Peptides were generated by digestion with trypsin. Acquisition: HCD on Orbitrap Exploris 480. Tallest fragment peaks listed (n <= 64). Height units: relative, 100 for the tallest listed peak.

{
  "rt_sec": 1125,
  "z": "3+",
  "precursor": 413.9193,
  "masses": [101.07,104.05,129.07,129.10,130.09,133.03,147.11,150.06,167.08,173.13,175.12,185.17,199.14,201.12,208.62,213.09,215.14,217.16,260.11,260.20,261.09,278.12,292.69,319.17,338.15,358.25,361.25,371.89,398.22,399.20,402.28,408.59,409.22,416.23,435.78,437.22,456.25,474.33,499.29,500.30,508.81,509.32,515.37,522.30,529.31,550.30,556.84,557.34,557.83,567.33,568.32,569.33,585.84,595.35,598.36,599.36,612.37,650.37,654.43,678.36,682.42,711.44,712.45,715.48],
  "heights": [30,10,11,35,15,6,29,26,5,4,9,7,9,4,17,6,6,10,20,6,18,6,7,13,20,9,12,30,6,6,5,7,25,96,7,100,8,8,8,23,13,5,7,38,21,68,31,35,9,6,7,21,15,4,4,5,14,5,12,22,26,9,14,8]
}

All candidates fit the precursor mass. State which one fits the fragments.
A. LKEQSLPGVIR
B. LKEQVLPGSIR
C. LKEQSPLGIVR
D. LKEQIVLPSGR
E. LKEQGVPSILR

D, peptide LKEQIVLPSGR. Counting the matched b and y ions gives 3 for A, 5 for B, 3 for C, 8 for D and 2 for E.

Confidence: confident, 99%
Assignments:
175.12	y1
319.17	y3
416.23	y4
208.62	y4²⁺
529.31	y5
499.29	b4
612.37	b5
711.44	b6
398.22	y4-H2O
399.20	y4-NH3
595.35	b5-NH3
101.07	immonium Q